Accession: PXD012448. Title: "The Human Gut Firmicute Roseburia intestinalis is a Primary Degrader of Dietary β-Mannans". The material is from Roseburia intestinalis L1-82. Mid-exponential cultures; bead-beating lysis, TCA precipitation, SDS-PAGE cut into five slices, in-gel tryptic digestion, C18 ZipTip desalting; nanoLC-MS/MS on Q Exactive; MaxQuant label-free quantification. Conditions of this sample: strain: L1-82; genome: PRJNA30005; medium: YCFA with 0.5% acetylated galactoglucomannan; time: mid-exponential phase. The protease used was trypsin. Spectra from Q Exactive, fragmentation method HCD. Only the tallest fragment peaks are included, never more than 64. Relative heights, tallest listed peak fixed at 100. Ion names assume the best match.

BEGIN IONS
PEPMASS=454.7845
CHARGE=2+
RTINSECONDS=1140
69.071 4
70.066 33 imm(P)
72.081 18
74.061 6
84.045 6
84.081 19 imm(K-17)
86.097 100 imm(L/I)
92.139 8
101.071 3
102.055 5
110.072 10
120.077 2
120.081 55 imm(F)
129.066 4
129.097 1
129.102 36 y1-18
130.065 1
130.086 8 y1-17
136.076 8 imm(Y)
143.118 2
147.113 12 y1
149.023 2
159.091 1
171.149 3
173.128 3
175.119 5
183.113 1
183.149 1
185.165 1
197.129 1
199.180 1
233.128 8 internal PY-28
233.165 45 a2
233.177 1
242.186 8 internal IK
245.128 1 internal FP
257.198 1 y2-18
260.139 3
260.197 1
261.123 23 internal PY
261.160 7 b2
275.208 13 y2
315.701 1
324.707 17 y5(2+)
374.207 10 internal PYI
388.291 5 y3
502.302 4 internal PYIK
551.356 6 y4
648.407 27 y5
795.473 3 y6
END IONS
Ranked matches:
#1 IFPYIKK (0.99)
Mass error: +1.5 ppm
Bond coverage: 6 of 6
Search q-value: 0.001